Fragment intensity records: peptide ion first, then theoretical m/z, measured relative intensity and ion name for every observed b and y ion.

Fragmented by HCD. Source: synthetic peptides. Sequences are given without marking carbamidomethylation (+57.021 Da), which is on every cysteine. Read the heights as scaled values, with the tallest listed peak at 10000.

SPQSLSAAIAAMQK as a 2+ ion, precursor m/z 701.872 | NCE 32
147.113 (778) [y1]
185.092 (2578) [b2]
275.171 (1686) [y2]
313.151 (2578) [b3]
400.183 (2346) [b4]
406.212 (3149) [y3]
477.249 (3469) [y4]
513.267 (1338) [b5]
548.286 (4609) [y5]
600.299 (403) [b6]
658.356 (2294) [y13^2]
661.370 (2698) [y6]
671.336 (222) [b7]
732.407 (3601) [y7]
742.373 (765) [b8]
803.444 (3860) [y8]
855.457 (536) [b9]
890.476 (10000) [y9]
926.494 (497) [b10]
997.531 (320) [b11]
1003.560 (3044) [y10]
1090.593 (5757) [y11]
1218.651 (1809) [y12]

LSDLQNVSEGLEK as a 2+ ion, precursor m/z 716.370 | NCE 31
147.113 (878) [y1]
201.123 (3491) [b2]
276.155 (1152) [y2]
316.150 (8428) [b3]
389.239 (207) [y3]
429.234 (1078) [b4]
446.261 (3430) [y4]
557.293 (1056) [b5]
575.304 (2058) [y5]
662.336 (10000) [y6]
671.336 (290) [b6]
761.404 (3987) [y7]
875.447 (9229) [y8]
986.479 (4155) [b9]
1003.505 (6270) [y9]
1116.589 (2211) [y10]
1231.616 (2522) [y11]
1318.649 (1744) [y12]

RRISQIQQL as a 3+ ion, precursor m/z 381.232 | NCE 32
132.102 (1901) [y1]
157.108 (143) [b2^2]
213.650 (66) [b3^2]
257.166 (560) [b4^2]
260.160 (89) [y2]
321.196 (10000) [b5^2]
377.738 (5625) [b6^2]
426.294 (81) [b3]
441.767 (6123) [b7^2]
505.796 (1060) [b8^2]
513.326 (195) [b4]
641.384 (1105) [b5]
754.468 (663) [b6]
882.527 (246) [b7]

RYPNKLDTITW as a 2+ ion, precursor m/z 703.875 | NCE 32
205.097 (5029) [y1]
306.145 (10000) [y2]
320.172 (3569) [b2]
386.727 (1163) [b6^2]
444.240 (2588) [b7^2]
494.764 (4575) [b8^2]
531.267 (2148) [b4]
551.306 (1580) [b9^2]
601.830 (1973) [b10^2]
659.362 (2644) [b5]
772.446 (2627) [b6]
887.473 (6982) [b7]
988.521 (4106) [b8]
990.525 (688) [y8]
1101.605 (5327) [b9]
1202.653 (1129) [b10]

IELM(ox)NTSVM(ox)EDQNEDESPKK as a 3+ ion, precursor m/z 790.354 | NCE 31
147.113 (770) [y1]
243.134 (10000) [b2]
275.208 (455) [y2]
356.218 (1694) [b3]
372.261 (2874) [y3]
459.293 (2367) [y4]
473.727 (323) [y8^2]
503.253 (919) [b4]
537.757 (388) [y9^2]
595.270 (511) [y10^2]
617.296 (298) [b5]
659.792 (436) [y11^2]
703.362 (1661) [y6]
718.344 (347) [b6]
733.309 (1337) [y12^2]
782.843 (751) [y13^2]
805.376 (325) [b7]
826.359 (1674) [y14^2]
832.405 (1399) [y7]
876.883 (1130) [y15^2]
904.444 (422) [b8]
933.905 (2686) [y16^2]
946.448 (2068) [y8]
1007.422 (1803) [y17^2]
1051.480 (289) [b9]
1063.964 (2148) [y18^2]
1074.506 (1240) [y9]
1128.486 (657) [y19^2]
1189.533 (1370) [y10]
1295.549 (163) [b11]
1318.576 (1261) [y11]
1465.611 (1017) [y12]
1564.680 (317) [y13]
1651.712 (278) [y14]

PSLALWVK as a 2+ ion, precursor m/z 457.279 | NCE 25
147.113 (2107) [y1]
185.092 (3777) [b2]
246.181 (813) [y2]
298.176 (938) [b3]
369.213 (882) [b4]
432.261 (1241) [y3]
482.297 (885) [b5]
545.345 (1326) [y4]
616.382 (3606) [y5]
668.377 (1175) [b6]
729.466 (6230) [y6]
767.445 (550) [b7]
816.498 (10000) [y7]

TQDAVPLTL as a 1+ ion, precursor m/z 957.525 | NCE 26
230.114 (487) [b2]
233.150 (655) [y2]
345.140 (555) [b3]
346.234 (108) [y3]
416.178 (2357) [b4]
443.286 (10000) [y4]
515.246 (2439) [b5]
542.355 (426) [y5]
612.299 (130) [b6]
725.383 (550) [b7]
826.430 (557) [b8]

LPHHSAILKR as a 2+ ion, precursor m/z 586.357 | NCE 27
175.119 (457) [y1]
211.144 (226) [b2]
348.203 (455) [b3]
412.759 (581) [y7^2]
481.288 (10000) [y8^2]
485.262 (157) [b4]
529.815 (1910) [y9^2]
600.419 (207) [y5]
687.451 (869) [y6]
824.510 (1087) [y7]
961.569 (615) [y8]
997.594 (138) [b9]

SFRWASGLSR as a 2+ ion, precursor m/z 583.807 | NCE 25
175.119 (6831) [y1]
235.108 (2534) [b2]
391.209 (5840) [b3]
432.257 (1761) [y4]
466.757 (1465) [y8^2]
519.289 (3110) [y5]
590.326 (4053) [y6]
776.405 (10000) [y7]
792.379 (1823) [b7]
905.463 (3118) [b8]
992.495 (5400) [b9]

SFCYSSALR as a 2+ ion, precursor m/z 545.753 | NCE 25
175.119 (629) [y1]
235.108 (2783) [b2]
288.203 (335) [y2]
359.240 (318) [y3]
395.138 (1913) [b3]
428.703 (6035) [y7^2]
446.272 (1219) [y4]
502.237 (936) [y8^2]
533.304 (4880) [y5]
558.202 (148) [b4]
696.367 (6724) [y6]
856.398 (10000) [y7]

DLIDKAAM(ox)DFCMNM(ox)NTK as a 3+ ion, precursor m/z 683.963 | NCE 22
147.113 (437) [y1]
229.118 (3499) [b2]
342.202 (1055) [b3]
377.665 (418) [y6^2]
437.721 (258) [b8^2]
457.680 (1523) [y7^2]
495.234 (1338) [b9^2]
509.239 (449) [y4]
531.214 (415) [y8^2]
568.768 (1310) [b10^2]
588.728 (267) [y9^2]
623.282 (1973) [y5]
648.784 (1204) [b11^2]
754.322 (4214) [y6]
854.844 (5049) [y14^2]
911.386 (10000) [y15^2]
914.353 (5625) [y7]
952.388 (770) [b16^2]
989.461 (2554) [b9]
1061.421 (275) [y8]
1136.529 (1123) [b10]
1176.448 (364) [y9]
1296.560 (382) [b11]